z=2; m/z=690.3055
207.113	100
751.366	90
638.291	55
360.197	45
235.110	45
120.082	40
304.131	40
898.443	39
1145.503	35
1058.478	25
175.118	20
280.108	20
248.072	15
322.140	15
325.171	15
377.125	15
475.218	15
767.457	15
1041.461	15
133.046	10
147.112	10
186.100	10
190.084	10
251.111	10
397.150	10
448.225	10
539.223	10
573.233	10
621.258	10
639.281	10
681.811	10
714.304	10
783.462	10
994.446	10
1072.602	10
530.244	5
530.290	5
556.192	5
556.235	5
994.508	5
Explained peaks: 120.082 [immonium F], 175.118 [y1], 207.113 [a2], 235.110 [b2], 248.072 [internal SC(+57.02)], 304.131 [b3-18], 322.140 [b3], 360.197 [y3], 475.218 [y4], 621.258 [y5-17], 638.291 [y5], 751.366 [y6], 898.443 [y7], 1041.461 [y8-17], 1058.478 [y8], 1145.503 [y9]
Peptide matches:
  SFSC(+57.02)FLYDNAR	99%
Elemental formula: C61H86N16O19S | Calculated monoisotopic mass: 1378.5976 Da | Intensity explained: 72% | Organism: Cicer arietinum

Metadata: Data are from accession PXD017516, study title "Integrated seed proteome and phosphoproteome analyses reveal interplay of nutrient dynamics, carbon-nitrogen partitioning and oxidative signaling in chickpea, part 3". Sample origin: Cicer arietinum. The sample: material: seed; extract: TiO2 phosphopeptide enrichment. Proteolytic enzyme: trypsin. The instrument was TripleTOF 6600.